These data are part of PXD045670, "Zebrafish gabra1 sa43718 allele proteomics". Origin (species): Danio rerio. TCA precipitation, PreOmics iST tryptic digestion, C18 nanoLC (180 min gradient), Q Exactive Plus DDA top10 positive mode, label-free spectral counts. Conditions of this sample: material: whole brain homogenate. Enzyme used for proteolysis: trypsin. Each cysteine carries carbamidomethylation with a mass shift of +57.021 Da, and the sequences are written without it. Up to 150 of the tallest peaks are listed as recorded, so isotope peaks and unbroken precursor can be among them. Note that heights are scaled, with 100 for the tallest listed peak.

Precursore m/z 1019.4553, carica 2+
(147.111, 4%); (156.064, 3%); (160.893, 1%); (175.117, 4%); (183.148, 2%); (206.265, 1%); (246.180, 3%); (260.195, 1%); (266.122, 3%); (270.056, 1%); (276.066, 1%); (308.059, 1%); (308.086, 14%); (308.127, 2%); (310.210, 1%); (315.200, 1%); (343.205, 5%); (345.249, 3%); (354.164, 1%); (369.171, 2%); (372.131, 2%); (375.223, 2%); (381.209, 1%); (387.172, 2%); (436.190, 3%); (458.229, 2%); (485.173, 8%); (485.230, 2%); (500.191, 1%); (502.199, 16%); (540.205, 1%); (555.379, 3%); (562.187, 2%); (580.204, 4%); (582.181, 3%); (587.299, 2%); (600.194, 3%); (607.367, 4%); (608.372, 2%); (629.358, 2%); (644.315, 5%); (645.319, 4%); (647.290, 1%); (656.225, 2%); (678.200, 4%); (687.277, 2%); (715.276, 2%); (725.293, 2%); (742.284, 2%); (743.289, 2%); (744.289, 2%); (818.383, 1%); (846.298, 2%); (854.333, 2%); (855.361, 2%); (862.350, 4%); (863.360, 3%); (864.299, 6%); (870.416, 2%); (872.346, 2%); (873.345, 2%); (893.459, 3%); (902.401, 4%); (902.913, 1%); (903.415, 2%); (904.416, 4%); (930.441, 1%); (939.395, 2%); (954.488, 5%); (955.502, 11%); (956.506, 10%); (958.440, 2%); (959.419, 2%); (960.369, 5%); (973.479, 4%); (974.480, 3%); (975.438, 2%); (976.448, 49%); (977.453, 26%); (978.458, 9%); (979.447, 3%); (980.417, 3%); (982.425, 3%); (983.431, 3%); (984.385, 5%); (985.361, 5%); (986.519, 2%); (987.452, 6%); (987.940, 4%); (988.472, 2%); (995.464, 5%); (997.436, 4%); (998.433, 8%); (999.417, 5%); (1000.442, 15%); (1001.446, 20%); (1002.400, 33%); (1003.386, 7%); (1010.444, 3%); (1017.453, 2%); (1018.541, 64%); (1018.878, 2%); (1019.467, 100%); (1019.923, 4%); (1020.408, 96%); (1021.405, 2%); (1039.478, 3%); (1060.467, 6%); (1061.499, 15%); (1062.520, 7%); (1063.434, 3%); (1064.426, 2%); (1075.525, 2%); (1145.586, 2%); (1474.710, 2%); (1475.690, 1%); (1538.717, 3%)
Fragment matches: {"147.111": "y1 +K", "246.180": "y2 +V", "345.249": "y3 +V", "555.379": "y5 +PI", "1075.525": "y10", "1538.717": "y14", "902.401": "y16 2+ +HQ", "372.131": "b3 +SM(+15.99)H", "500.191": "b4 +Q", "715.276": "b6 +SQ", "1474.710": "y14-CH4SO", "870.416": "y16-CH4SO 2+", "436.190": "b4-CH4SO", "987.452": "parent-CH4SO 2+", "1010.444": "parent-H2O 2+"}
ID: SM(+15.99)HQSQTM(+15.99)EGCSSPIVVK (0.90)
Mods: oxidation on M2 and oxidation on M8
Calculated monoisotopic mass: 2036.8965 Da
Precursor error: -0.2 ppm
Share of listed intensity explained: 5%
Order not shown by the fragments: S1-M2, S5-Q6, T7-M8, E9-S13, P14-I15